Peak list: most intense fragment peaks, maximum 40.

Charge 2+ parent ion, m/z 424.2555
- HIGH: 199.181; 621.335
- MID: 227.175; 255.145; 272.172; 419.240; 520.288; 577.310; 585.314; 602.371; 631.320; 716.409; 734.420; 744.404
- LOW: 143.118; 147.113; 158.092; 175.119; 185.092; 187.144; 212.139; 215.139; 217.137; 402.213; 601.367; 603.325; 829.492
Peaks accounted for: 158.09 [y1-NH3], 175.12 [y1], 187.14 [LT-CO internal], 199.18 [a2], 215.14 [LT internal], 227.18 [b2], 402.21 [y3-NH3], 419.24 [y3], 520.29 [y4], 603.33 [y5-H2O], 621.34 [y5], 716.41 [y6-H2O], 734.42 [y6]
Possible sequences: {"LLTTPFR": "95%"}
Modifications: none
Molecular formula: C40H66N10O10
Theoretical neutral mass: 846.4963 Da
Explained intensity: 77%
Bond coverage: 5 of 6
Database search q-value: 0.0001
Source protein: Plexin-B3 (Plxnb3, Q9QY40)
Position in protein: 993-999
Neutral mass: 846.496 Da
Order taken from the database: P5-F6

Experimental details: The specimen is from Mus musculus. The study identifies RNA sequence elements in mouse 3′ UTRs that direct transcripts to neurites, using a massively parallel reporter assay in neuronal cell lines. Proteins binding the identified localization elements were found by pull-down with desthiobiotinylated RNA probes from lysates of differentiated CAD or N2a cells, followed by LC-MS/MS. Enzyme: trypsin. Tandem mass spectra were obtained on Q Exactive HF. The peak lists were processed by MaxQuant, which moves fragments of known charge to their 1+ m/z.